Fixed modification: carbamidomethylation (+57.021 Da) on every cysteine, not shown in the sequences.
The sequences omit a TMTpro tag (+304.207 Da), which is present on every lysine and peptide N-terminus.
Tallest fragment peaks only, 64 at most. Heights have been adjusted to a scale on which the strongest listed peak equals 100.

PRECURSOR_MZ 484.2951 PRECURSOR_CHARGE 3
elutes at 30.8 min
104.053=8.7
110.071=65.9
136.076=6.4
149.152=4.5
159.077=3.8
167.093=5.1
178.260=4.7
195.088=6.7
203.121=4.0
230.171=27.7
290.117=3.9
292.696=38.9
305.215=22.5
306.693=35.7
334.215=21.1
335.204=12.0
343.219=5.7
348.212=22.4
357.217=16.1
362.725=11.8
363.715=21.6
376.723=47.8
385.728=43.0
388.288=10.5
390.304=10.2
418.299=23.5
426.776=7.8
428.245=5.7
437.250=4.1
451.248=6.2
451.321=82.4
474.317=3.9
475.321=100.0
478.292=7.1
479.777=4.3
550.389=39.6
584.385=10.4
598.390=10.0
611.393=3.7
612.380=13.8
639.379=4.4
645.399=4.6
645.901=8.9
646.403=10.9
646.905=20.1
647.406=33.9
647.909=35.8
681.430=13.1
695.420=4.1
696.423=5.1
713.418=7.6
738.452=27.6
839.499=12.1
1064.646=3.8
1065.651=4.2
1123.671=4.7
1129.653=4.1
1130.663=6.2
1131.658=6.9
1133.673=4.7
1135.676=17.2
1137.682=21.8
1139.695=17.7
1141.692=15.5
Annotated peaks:
y1 451.321
y2 550.389
y3 681.430
y4 738.452
y5 839.499
b1 418.299
b2 475.321
b3 612.380
b3++ 306.693
b4++ 357.217
b5++ 385.728
b6++ 451.248
y6-H2O++ 479.777
b4-H2O 695.420
b4-H2O++ 348.212
b5-H2O++ 376.723
a1 390.304
a3 584.385
prec-H2O+++ 478.292
int. TG 159.077
int. GH-CO 167.093
int. GH 195.088
int. TGM 290.117
Imm-M 104.053
Imm-H 110.071
whole tag 305.215
Peptide call: IGHTGMVK - confident
Theoretical neutral mass: 1449.8623 Da
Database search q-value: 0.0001
Source protein: Ankyrin-1 (Ank1, Q02357)
Order taken from the database: none

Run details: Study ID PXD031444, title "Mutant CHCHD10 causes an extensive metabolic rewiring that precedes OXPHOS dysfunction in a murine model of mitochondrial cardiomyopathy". Species of origin: Mus musculus. Recorded for this sample: material: heart. For digestion, trypsin was used. Run on Orbitrap Fusion Lumos, fragmented with HCD.